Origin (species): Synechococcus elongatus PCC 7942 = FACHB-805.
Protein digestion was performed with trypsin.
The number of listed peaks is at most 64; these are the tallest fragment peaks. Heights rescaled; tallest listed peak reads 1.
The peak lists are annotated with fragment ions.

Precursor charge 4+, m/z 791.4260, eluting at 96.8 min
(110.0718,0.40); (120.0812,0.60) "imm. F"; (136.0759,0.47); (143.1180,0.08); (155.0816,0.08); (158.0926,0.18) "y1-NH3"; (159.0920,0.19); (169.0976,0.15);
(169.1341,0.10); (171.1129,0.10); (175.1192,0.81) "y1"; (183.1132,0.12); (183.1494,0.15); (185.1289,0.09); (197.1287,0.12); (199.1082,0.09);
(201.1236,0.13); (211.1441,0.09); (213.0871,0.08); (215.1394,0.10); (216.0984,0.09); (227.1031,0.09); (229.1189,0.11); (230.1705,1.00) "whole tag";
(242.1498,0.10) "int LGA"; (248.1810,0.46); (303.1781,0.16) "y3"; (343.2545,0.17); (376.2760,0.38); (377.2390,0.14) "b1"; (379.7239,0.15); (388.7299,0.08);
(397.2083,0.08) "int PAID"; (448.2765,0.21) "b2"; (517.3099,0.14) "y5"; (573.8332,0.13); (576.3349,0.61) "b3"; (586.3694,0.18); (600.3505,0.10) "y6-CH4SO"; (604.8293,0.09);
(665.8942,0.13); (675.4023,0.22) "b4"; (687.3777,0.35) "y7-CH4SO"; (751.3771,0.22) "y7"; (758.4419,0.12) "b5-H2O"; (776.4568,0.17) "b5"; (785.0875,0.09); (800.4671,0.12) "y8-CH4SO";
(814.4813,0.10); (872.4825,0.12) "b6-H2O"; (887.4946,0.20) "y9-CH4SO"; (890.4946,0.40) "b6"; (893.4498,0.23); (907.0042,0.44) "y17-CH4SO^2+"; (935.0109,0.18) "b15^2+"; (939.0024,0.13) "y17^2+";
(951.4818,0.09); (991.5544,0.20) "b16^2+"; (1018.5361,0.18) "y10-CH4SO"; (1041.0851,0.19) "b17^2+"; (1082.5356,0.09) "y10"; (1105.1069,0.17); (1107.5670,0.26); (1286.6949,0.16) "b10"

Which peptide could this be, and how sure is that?
#1 [TMT6plex]-FAQVTNPAIDPLRESLVMSLSM[Oxidation]TLGAR (0.95)

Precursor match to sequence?
With a calculated m/z of 791.4268, the error comes to -1.0 ppm.

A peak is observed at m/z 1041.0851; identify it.
The ion b17^2+ gives the peak at m/z 1041.0851; it corresponds to the first 17 residues (FAQVTNPAIDPLRESLV), charge 2+.

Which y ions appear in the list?
y1, y3, y5, y7, y10 and y17.

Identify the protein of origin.
glutamate synthase (ferredoxin) (Synpcc7942_0890, Q31PU9), residues 526 to 552 (other genes whose proteins hold it: 1).